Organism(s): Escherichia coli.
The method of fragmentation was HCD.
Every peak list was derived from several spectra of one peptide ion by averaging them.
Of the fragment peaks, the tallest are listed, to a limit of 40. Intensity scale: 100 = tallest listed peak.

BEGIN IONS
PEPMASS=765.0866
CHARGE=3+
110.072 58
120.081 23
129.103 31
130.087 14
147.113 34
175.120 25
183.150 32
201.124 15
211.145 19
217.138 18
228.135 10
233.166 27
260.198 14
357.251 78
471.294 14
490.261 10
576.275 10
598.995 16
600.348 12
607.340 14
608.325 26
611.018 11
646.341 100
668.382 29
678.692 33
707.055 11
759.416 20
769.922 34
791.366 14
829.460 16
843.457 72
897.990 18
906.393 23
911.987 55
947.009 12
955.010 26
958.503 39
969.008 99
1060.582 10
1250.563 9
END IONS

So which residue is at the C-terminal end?
Lysine (K).

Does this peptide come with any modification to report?
None.

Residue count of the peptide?
19 residues long.

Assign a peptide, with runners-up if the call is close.
FISDRPLEVRPVEFHNPLK (confidence 99%)

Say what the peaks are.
{"y1": 147.113, "y2": 260.198, "y3": 357.251, "y4": 471.294, "y11²⁺": 668.382, "b7": 829.460, "b8": 958.503, "b10²⁺": 607.340, "b13²⁺": 769.922, "b14²⁺": 843.457, "b15²⁺": 911.987, "b16²⁺": 969.008, "y1-H2O": 129.103, "y1-NH3": 130.087, "a2": 233.166, "prec-NH3³⁺": 759.416, "int. PL-CO": 183.150, "int. IS": 201.124, "int. PL": 211.145, "imm H": 110.072, "imm F": 120.081}

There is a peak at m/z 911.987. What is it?
m/z 911.987, ion b15²⁺, the first 15 residues (FISDRPLEVRPVEFH), charge 2+.

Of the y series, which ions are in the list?
y1, y2, y3, y4 and y11.

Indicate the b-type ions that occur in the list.
b7, b8, b10, b13, b14, b15 and b16.